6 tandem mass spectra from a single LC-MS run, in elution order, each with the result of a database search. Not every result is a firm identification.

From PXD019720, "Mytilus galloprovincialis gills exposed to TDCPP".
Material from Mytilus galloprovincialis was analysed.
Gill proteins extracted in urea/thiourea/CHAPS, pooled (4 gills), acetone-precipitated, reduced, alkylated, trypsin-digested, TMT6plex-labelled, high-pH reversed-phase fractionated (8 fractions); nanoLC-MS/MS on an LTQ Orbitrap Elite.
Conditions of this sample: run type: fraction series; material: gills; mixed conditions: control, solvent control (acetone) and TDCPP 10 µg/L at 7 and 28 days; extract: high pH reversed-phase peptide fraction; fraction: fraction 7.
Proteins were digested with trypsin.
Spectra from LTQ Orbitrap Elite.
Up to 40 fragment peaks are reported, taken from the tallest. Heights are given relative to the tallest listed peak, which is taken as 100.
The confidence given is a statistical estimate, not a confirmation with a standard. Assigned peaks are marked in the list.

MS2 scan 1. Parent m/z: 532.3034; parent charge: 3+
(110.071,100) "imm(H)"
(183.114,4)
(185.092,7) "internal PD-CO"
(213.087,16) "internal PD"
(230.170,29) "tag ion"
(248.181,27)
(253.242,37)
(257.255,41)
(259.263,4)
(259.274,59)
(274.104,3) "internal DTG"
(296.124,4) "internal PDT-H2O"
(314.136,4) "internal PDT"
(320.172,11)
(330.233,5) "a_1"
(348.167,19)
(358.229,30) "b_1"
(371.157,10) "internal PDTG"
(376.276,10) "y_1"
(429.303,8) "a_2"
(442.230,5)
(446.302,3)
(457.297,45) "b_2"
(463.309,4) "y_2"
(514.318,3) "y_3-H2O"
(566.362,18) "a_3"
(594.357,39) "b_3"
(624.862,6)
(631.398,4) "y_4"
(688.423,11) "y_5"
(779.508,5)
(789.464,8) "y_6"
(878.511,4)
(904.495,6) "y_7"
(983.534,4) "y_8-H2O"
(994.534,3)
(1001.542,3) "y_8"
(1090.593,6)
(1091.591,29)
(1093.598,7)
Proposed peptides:
1. [TMT6plex]-QVHPDTGVS[Dehydrated]SK[TMT6plex] (confidence 85%)
2. another sequence or form (confidence 15%)
Elemental formula: C64[13C]8H117N17[15N]2O21; Monoisotopic mass: 1593.8880 Da

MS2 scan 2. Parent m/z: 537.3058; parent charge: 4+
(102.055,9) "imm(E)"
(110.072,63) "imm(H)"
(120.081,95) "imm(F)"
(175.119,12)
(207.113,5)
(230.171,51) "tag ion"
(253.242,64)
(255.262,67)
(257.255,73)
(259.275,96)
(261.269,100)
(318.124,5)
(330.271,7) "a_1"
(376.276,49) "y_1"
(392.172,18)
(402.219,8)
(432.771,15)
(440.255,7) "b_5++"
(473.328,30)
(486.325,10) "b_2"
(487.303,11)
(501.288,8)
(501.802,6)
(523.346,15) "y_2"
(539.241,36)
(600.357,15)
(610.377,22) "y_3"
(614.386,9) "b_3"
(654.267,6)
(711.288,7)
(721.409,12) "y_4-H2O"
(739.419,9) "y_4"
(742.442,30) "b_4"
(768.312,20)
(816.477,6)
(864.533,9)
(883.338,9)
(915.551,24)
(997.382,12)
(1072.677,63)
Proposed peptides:
1. K[TMT6plex]QQQHVQSTLESFK[TMT6plex] (confidence 80%)
2. [TMT6plex]-KQQQHVQSTLESFK[TMT6plex] (confidence 20%)

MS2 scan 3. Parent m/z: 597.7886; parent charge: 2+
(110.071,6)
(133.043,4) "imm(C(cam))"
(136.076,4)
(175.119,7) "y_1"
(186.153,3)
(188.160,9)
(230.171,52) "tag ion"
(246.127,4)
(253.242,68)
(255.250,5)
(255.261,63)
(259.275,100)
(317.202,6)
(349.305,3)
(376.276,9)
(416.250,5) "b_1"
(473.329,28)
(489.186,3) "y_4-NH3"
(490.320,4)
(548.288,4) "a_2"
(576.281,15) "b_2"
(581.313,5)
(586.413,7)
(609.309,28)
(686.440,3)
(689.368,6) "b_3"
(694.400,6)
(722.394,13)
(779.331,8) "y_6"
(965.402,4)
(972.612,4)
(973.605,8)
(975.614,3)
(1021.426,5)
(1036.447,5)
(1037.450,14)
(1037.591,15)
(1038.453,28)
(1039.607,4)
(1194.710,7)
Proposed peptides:
1. [TMT6plex]-WC[Carbamidomethyl]LC[Carbamidomethyl]GNR (confidence 40%)
2. another sequence or form (confidence 60%)

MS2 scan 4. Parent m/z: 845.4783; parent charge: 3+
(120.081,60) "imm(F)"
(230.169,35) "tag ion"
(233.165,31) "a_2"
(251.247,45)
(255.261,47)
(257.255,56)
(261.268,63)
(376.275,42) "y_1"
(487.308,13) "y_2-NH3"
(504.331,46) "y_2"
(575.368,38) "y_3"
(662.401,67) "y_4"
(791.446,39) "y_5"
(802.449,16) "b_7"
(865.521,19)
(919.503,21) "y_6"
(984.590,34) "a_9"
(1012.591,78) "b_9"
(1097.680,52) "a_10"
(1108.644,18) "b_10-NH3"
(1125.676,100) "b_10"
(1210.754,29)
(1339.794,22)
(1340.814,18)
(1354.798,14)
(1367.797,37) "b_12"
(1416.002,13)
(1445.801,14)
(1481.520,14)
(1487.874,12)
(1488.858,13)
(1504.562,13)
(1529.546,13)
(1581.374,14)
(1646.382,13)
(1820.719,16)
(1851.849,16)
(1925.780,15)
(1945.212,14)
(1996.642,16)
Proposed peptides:
1. FISANRLPLIIEFTQESAQK[TMT6plex] (confidence 99%)
Elemental formula: C113[13C]4H189N28[15N]O33; Monoisotopic mass: 2533.4107 Da

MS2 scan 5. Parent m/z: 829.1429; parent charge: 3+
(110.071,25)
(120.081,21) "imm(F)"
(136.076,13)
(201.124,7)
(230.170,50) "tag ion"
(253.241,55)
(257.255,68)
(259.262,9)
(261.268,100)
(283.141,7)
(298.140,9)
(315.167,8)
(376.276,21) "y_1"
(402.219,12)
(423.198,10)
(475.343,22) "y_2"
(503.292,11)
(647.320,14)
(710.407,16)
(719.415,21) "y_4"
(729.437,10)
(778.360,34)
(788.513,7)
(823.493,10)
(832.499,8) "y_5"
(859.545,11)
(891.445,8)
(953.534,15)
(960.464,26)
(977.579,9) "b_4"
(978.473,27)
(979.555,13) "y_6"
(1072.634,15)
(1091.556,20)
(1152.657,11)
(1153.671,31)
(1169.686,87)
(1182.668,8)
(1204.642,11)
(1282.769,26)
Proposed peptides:
1. [TMT6plex]-K[TMT6plex]FQDGFPNLFIEDVK[TMT6plex] selected as M+1 (confidence 90%)
Elemental formula: C109[13C]12H185N22[15N]3O30; Monoisotopic mass: 2483.4033 Da

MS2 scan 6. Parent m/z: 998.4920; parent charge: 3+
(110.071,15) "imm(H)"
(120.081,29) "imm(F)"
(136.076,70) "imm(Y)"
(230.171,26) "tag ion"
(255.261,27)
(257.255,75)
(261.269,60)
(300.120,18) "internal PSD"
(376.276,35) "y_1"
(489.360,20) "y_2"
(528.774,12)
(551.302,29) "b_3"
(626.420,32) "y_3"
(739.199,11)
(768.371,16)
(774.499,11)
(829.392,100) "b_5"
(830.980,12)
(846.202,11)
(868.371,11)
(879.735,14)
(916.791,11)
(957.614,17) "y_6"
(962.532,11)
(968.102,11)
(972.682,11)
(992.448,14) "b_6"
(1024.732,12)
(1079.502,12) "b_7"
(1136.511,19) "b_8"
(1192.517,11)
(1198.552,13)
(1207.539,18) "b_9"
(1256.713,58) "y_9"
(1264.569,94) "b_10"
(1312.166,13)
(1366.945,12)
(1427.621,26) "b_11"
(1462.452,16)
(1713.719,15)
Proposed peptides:
1. [TMT6plex]-YSAYDYSGAGYFYPSDLAFHIK[TMT6plex] (confidence 99%)
Elemental formula: C138[13C]8H199N27[15N]2O39; Monoisotopic mass: 2992.4689 Da